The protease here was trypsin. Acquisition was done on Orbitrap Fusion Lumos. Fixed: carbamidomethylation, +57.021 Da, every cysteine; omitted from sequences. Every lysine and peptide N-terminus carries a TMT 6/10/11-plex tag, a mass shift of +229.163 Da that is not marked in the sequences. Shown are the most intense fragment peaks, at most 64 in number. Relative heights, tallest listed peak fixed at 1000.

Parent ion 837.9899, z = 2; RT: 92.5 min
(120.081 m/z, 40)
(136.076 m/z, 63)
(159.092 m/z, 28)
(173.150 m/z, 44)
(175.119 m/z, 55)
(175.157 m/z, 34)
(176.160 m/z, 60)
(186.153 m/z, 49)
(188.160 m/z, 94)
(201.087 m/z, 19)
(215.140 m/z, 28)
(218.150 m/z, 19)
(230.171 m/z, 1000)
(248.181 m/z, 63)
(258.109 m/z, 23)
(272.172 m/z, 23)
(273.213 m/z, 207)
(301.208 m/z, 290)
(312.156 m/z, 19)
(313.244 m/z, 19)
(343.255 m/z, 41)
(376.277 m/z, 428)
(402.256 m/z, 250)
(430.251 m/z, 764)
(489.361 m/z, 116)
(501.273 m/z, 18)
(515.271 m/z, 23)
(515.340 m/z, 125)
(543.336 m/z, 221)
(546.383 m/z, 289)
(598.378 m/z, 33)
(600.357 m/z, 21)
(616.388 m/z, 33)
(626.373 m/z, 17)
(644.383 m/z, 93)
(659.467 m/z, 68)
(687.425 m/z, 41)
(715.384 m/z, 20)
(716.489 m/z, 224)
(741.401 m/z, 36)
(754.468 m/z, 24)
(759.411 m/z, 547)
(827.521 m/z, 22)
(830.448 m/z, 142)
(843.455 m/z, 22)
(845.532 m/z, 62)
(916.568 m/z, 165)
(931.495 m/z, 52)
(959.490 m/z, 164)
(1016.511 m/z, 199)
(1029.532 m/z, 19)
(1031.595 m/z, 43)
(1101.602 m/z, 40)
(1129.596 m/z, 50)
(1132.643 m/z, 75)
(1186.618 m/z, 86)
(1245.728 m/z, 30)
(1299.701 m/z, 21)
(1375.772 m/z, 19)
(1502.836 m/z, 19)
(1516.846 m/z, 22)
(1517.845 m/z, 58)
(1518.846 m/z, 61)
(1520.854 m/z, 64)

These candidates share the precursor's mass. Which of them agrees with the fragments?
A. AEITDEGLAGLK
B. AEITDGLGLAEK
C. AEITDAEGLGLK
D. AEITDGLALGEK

Choose C, AEITDAEGLGLK. Match counts for b and y ions: 15 for A, 11 for B, 21 for C and 11 for D.

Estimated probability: 0.99
Labelled peaks:
| m/z | ion |
|---|---|
| 201.087 | int(AE) |
| 215.140 | int(IT) |
| 230.171 | cleaved tag |
| 258.109 | int(AEG) |
| 273.213 | a1 |
| 301.208 | b1 |
| 376.277 | y1 |
| 402.256 | a2 |
| 430.251 | b2 |
| 489.361 | y2 |
| 515.340 | a3 |
| 543.336 | b3 |
| 546.383 | y3 |
| 616.388 | a4 |
| 626.373 | b4-H2O |
| 644.383 | b4 |
| 659.467 | y4 |
| 716.489 | y5 |
| 741.401 | b5-H2O |
| 759.411 | b5 |
| 827.521 | y6-H2O |
| 830.448 | b6 |
| 845.532 | y6 |
| 916.568 | y7 |
| 931.495 | a7 |
| 959.490 | b7 |
| 1016.511 | b8 |
| 1031.595 | y8 |
| 1101.602 | a9 |
| 1129.596 | b9 |
| 1132.643 | y9 |
| 1186.618 | b10 |
| 1245.728 | y10 |
| 1299.701 | b11 |